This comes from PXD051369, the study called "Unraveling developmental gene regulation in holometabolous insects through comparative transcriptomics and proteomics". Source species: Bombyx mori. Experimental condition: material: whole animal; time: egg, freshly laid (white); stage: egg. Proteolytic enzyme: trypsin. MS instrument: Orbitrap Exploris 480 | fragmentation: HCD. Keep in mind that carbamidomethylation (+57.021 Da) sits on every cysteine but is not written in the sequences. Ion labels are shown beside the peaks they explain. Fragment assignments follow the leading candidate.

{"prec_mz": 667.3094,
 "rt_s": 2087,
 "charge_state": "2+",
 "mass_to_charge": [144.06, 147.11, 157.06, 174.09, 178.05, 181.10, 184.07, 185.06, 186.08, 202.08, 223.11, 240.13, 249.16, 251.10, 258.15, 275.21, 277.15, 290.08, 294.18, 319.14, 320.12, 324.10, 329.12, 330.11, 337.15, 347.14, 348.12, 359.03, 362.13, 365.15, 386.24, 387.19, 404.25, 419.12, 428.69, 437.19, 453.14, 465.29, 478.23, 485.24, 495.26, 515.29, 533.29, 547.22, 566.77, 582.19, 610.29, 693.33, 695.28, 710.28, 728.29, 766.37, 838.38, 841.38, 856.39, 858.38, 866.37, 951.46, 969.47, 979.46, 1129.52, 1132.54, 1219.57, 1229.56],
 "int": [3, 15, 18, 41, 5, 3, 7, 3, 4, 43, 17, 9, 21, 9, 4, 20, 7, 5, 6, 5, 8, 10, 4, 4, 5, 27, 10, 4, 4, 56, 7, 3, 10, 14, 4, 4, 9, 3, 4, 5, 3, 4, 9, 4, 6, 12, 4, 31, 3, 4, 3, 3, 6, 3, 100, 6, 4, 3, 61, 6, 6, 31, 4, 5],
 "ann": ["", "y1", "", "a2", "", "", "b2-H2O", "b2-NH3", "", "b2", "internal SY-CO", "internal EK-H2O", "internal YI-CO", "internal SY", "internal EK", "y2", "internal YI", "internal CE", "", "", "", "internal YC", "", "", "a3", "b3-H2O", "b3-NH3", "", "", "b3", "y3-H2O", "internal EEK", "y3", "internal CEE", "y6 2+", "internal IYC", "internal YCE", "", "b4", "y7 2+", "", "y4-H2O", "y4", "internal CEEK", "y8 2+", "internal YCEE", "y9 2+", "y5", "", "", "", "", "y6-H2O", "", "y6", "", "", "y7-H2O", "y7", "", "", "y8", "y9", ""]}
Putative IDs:
1. NSYIYCEEKK, probability 0.99
Mods: only the fixed ones
Chemical formula: C58H88N14O20S
Calculated monoisotopic mass: 1332.6020 Da
Error: +1.7 ppm
Cleavages seen: 9 of 9
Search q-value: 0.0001
Neutral mass: 1332.604 Da